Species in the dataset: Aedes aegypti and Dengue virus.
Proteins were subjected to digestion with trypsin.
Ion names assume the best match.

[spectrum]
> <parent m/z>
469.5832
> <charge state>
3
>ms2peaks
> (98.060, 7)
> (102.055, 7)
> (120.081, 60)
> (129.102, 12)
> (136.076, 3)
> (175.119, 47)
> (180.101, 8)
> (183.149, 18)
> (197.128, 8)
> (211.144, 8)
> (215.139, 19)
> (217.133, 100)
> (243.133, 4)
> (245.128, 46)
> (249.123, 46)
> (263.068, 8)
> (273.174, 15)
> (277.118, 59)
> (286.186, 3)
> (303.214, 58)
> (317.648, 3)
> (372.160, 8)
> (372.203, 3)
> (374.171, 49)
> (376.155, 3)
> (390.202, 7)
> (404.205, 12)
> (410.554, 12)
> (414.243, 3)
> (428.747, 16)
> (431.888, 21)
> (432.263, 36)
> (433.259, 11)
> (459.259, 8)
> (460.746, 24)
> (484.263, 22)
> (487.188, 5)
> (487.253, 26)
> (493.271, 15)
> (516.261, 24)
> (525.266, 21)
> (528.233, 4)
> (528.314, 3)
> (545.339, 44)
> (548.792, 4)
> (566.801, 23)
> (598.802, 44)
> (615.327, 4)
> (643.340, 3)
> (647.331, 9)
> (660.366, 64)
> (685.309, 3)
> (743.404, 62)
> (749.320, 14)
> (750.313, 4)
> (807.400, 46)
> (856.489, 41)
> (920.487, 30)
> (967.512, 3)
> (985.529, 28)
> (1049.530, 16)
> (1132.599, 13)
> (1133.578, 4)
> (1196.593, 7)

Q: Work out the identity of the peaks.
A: immonium E 102.06, immonium F 120.08, y1 175.12, a2 183.15, b2 211.14, EI-CO internal 215.14, PF-CO internal 217.13, EI internal 243.13, PF internal 245.13, FE-CO internal 249.12, M(+15.99)D internal 263.07, y4++ 273.17, FE internal 277.12, y2-NH3 286.19, y2 303.21, y6-CH4SO++ 372.20, PFE internal 374.17, IM(+15.99)D internal 376.16, FEI internal 390.20, y6++ 404.21, y3-H2O 414.24, y7-CH4SO++ 428.75, y10+++ 431.89, a4 459.26, y7++ 460.75, b4 487.25, y8-CH4SO++ 493.27, y8-H2O++ 516.26, y8++ 525.27, y4-NH3 528.31, y4 545.34, y9-CH4SO++ 566.80, y9++ 598.80, y10-CH4SO++ 615.33, y5-NH3 643.34, y10++ 647.33, y5 660.37, y6-CH4SO 743.40, PFEIM(+15.99)D internal 749.32, y6 807.40, y7-CH4SO 856.49, y7 920.49, y8-CH4SO 985.53, y8 1049.53, y9-CH4SO 1132.60, y9 1196.59

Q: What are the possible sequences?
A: IPFEIM(+15.99)DLEKR
ID confidence: 99%
Alternative assignments: none found